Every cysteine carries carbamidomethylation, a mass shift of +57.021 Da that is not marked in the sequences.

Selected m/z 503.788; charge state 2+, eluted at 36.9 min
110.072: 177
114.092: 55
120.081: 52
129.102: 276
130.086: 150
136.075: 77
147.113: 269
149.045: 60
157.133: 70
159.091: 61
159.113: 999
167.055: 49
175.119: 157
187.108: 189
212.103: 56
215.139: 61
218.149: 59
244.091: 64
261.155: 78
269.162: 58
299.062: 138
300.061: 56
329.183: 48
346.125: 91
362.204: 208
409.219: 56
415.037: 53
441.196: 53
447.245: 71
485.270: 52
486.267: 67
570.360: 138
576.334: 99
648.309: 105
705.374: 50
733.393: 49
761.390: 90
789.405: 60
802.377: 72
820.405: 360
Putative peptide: IADHPNIVK
Posterior probability: 99%
Theoretical neutral mass: 1005.5607 Da
Share of listed intensity explained: 28%
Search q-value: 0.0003
Neutral mass: 1005.561 Da
Assignments:
110.072: 177 imm. H
114.092: 55 ?
120.081: 52 ?
129.102: 276 y(1)-H2O
130.086: 150 y(1)-NH3
136.075: 77 ?
147.113: 269 y(1)
149.045: 60 ?
157.133: 70 a(2)
159.091: 61 ?
159.113: 999 ?
167.055: 49 ?
175.119: 157 ?
187.108: 189 ?
212.103: 56 ?
215.139: 61 ?
218.149: 59 ?
244.091: 64 ?
261.155: 78 ?
269.162: 58 ?
299.062: 138 ?
300.061: 56 ?
329.183: 48 ?
346.125: 91 ?
362.204: 208 ?
409.219: 56 ?
415.037: 53 ?
441.196: 53 ?
447.245: 71 y(8)++
485.270: 52 ?
486.267: 67 ?
570.360: 138 y(5)
576.334: 99 ?
648.309: 105 b(6)
705.374: 50 ?
733.393: 49 a(7)
761.390: 90 b(7)
789.405: 60 ?
802.377: 72 ?
820.405: 360 ?

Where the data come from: The protein sample was treated with trypsin for digestion. For these spectra the fragmentation method was HCD.